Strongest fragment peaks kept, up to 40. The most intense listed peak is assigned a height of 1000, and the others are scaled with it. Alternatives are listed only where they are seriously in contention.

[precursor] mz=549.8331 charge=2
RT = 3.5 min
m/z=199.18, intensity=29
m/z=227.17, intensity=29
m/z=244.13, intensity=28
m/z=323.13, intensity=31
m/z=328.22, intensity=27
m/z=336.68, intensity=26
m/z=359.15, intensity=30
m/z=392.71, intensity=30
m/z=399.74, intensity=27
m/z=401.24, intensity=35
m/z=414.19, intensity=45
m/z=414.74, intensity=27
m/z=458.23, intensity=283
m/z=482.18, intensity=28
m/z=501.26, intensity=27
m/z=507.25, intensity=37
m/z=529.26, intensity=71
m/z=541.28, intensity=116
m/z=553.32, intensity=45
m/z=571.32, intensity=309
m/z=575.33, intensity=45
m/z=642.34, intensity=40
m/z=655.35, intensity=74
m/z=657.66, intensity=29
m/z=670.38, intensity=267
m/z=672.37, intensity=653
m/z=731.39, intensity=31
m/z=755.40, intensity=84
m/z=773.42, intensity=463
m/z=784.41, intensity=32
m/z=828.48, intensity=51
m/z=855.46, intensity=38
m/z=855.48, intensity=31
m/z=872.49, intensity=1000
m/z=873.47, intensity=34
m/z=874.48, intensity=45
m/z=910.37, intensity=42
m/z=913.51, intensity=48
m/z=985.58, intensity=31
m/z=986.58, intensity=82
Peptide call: IIVTPQSGKR
ID confidence: 0.99
Modifications: none; Elemental formula: C48H87N15O14; Precursor error: -3.7 ppm; Matched intensity: 54%; Backbone bonds with an ion: 4 of 9; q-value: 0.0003
Annotation:
199.18  a2
227.17  b2
414.19  internal TPQS
655.35  y6-NH3
672.37  y6
773.42  y7
855.46  y8-NH3
872.49  y8
985.58  y9
Likely co-fragmented peptide: ADDKVLPGER/2 at m/z 550.29, with y4 458.23, b5 529.26, y5 571.32, b6 642.34, y6 670.38, y8 913.51

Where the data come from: Peptides were generated by digestion with trypsin.